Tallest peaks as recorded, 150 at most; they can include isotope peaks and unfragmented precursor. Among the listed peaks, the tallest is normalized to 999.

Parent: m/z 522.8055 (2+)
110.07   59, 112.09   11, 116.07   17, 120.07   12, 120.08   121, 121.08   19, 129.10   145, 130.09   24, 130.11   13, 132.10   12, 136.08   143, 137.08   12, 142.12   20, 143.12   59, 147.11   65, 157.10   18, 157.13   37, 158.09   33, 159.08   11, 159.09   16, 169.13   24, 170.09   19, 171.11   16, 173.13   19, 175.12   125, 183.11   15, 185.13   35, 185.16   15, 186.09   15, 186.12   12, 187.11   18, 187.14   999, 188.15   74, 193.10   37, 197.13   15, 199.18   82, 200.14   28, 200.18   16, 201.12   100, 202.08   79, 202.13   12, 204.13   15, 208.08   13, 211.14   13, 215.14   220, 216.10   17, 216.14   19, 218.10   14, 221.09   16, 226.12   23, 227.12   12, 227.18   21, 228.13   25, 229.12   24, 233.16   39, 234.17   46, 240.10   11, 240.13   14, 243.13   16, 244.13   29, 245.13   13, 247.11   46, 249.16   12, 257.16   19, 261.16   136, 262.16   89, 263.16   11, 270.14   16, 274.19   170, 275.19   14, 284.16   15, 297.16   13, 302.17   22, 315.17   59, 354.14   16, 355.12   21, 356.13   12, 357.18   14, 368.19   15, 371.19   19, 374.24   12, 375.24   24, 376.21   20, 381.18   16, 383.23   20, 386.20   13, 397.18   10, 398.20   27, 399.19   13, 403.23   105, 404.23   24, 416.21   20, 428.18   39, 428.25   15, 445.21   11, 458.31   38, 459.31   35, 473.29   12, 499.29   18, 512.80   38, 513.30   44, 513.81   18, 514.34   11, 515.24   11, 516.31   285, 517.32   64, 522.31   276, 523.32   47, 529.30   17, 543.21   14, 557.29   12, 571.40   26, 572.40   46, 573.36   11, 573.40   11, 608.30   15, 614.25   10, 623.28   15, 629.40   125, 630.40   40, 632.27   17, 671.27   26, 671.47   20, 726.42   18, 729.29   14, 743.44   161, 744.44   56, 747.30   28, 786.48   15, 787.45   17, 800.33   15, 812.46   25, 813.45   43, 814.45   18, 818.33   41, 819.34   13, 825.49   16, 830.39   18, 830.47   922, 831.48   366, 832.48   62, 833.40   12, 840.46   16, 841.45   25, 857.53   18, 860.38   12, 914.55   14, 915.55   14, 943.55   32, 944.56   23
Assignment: TLSNIIEVR
ID confidence: 0.99
PTMs: none
Theoretical neutral mass: 1043.5975 Da
Mass error: -1.0 ppm
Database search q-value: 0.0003
Residues whose order the peaks leave open: none
Fragment annotation: R-NH3 immonium at 112.09, y1-NH3+ at 158.09, internal-LS-CO at 173.13, y1+ at 175.12, internal-LS-H2O at 183.11, a2+ at 187.14, a2+ M+1 at 188.15, b2-H2O+ at 197.13, internal-II-CO at 199.18, internal-NI-CO at 200.14, internal-II-CO M+1 at 200.18, internal-LS at 201.12, internal-SN at 202.08, internal-LS M+1 at 202.13, b2+ at 215.14, b2+ M+1 at 216.14, internal-II at 227.18, internal-NI at 228.13, internal-EV at 229.12, internal-IE at 243.13, y2-NH3+ at 257.16, y2+ at 274.19, y2+ M+1 at 275.19, b3-H2O+ at 284.16, internal-LSN-H2O at 297.16, b3+ at 302.17, internal-LSN at 315.17, y3-NH3+ at 386.20, b4-H2O+ at 398.20, b4-NH3+ at 399.19, y3+ at 403.23, y3+ M+1 at 404.23, b4+ at 416.21, internal-LSNI at 428.25, y4-NH3+ at 499.29, y4+ at 516.31, y4+ M+1 at 517.32, b5+ at 529.30, y5+ at 629.40, y5+ M+1 at 630.40, y6-NH3+ at 726.42, y6+ at 743.44, y6+ M+1 at 744.44, y7-H2O+ at 812.46, y7-NH3+ at 813.45, y7-NH3+ M+1 at 814.45, y7+ at 830.47, y7+ M+1 at 831.48, y7+ M+2 at 832.48, y8+ at 943.55, y8+ M+1 at 944.56

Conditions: Enzyme used for proteolysis: trypsin. Fragmentation by HCD; spectra measured on Orbitrap Exploris 480.